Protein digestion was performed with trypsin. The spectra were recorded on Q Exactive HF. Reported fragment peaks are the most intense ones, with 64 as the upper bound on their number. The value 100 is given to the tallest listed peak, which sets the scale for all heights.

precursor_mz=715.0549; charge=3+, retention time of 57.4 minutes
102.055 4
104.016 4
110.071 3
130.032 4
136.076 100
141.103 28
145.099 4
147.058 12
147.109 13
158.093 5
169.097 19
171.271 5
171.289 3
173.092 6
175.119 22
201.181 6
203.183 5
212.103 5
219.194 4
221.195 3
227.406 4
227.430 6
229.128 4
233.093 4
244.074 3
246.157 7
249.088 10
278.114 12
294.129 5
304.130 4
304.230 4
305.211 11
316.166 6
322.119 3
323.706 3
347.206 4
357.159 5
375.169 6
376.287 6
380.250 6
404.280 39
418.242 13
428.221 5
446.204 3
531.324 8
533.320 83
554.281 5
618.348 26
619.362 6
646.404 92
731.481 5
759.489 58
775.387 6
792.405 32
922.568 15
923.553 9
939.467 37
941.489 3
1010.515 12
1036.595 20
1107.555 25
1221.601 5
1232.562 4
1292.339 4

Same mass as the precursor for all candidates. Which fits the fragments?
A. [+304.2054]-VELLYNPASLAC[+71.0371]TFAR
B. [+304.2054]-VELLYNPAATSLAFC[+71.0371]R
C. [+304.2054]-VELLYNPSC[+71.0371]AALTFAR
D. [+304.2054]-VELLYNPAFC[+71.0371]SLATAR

The answer is D, [+304.2054]-VELLYNPAFC[+71.0371]SLATAR.

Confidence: very likely
Peak labels: immonium Y 136.076 | b3 646.404 | b2 533.320 | b4 759.489 | b1 404.280 | y8 939.467 | y7 792.405 | int(PA-28) 141.103 | y6 618.348 | y10 1107.555 | y1 175.119 | b6 1036.595 | int(PA) 169.097 | b5 922.568 | y4 418.242 | y9 1010.515 | int(YN) 278.114 | cleaved tag 305.211 | y5 531.324 | y2 246.157 | int(PAF) 316.166 | a1 376.287 | int(AT) 173.092 | y7-17 775.387 | int(C[+71.0371]SL) 375.169 | y1-17 158.093 | y10^2 554.281 | y11 1221.601 | int(FC[+71.0371]-28) 294.129 | int(NP) 212.103 | int(C[+71.0371]SL-18) 357.159 | immonium E 102.055 | y3 347.206 | y2-17 229.128 | int(YNPA) 446.204 | int(FC[+71.0371]) 322.119